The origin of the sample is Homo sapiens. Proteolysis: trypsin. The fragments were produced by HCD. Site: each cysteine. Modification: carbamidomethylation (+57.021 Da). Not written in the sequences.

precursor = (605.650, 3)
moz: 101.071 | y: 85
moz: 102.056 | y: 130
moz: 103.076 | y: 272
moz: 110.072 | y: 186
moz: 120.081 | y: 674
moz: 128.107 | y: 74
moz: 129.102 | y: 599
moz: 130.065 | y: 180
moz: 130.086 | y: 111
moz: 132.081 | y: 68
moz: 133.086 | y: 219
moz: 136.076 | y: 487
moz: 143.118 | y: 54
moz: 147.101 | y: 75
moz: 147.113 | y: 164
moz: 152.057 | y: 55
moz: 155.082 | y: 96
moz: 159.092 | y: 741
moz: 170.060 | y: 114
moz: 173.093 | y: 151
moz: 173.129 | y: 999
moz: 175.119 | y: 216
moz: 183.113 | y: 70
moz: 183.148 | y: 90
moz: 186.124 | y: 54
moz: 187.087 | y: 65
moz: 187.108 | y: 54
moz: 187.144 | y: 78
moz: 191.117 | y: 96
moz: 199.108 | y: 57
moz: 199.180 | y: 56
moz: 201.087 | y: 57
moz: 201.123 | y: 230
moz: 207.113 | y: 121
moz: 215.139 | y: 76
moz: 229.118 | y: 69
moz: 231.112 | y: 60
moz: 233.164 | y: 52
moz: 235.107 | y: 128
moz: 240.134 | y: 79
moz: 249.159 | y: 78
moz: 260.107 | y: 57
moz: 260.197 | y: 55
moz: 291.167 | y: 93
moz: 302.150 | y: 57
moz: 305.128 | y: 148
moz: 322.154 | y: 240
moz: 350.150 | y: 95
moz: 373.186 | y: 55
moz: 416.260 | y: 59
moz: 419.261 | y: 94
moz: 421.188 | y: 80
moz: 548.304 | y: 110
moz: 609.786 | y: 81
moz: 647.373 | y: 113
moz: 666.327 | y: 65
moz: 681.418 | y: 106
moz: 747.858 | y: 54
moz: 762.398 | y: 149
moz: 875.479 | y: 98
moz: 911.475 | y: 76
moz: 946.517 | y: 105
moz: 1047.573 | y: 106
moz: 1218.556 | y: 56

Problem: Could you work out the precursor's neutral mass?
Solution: 1813.928 Da, from (m/z − 1.00728) × 3.

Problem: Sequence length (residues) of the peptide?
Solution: Residue count: 16.

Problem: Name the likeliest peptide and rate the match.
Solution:
1) SIWYAFTALDVEKSGK	almost certain

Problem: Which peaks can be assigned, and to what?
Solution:
173.129: a2
159.092: W immonium
120.081: F immonium
129.102: y1-18
136.076: Y immonium
322.154: internal-WY-28
201.123: b2
147.113: y1
173.093: internal-TA
762.398: y7
102.056: E immonium
235.107: internal-YA
207.113: internal-YA-28
647.373: y6
130.086: y1-17
548.304: y5
1047.573: y10
946.517: y9
875.479: y8
155.082: internal-TA-18
350.150: internal-WY
419.261: y4
291.167: y3
421.188: internal-WYA
183.113: b2-18
229.118: internal-LD
373.186: y7-17(2+)
187.108: y2-17
186.124: y2-18

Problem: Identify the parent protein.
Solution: Differentially expressed in FDCP 6 homolog (DEF6, Q9H4E7), residues 10 to 25.

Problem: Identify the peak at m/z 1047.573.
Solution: Identity of m/z 1047.573: y10 - the last 10 residues (TALDVEKSGK), charge 1+.